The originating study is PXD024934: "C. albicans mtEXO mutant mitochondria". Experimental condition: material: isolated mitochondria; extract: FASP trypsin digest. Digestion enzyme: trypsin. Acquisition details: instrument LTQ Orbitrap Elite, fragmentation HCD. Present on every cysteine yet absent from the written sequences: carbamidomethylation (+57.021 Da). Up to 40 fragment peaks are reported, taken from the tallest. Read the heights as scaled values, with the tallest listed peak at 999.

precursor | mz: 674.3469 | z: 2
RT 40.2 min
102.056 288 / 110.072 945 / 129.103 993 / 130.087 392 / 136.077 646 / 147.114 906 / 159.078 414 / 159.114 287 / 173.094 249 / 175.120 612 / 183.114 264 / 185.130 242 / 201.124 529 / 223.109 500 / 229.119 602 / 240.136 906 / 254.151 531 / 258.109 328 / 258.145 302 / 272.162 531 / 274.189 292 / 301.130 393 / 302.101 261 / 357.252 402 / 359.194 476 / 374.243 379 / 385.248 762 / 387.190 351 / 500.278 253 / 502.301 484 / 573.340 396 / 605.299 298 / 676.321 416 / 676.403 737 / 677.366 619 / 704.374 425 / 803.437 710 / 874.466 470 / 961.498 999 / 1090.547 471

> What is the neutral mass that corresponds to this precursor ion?
Take the m/z, subtract 1.00728, multiply what remains by 2, and you get 1346.679 Da.

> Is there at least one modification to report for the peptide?
No, none.

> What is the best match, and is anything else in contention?
ASVESAETAGAGGIK, probability 0.99

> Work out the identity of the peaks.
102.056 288 immonium E / 110.072 945 unknown / 129.103 993 y1-H2O / 130.087 392 y1-NH3 / 136.077 646 unknown / 147.114 906 y1 / 159.078 414 b2 / 159.114 287 unknown / 173.094 249 unknown / 175.120 612 unknown / 183.114 264 unknown / 185.130 242 unknown / 201.124 529 unknown / 223.109 500 unknown / 229.119 602 unknown / 240.136 906 b3-H2O / 254.151 531 unknown / 258.109 328 unknown / 258.145 302 b3 / 272.162 531 unknown / 274.189 292 unknown / 301.130 393 unknown / 302.101 261 unknown / 357.252 402 unknown / 359.194 476 a4 / 374.243 379 y4 / 385.248 762 unknown / 387.190 351 b4 / 500.278 253 unknown / 502.301 484 y6 / 573.340 396 y7 / 605.299 298 unknown / 676.321 416 unknown / 676.403 737 unknown / 677.366 619 unknown / 704.374 425 unknown / 803.437 710 y9 / 874.466 470 y10 / 961.498 999 y11 / 1090.547 471 y12

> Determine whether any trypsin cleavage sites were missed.
Zero.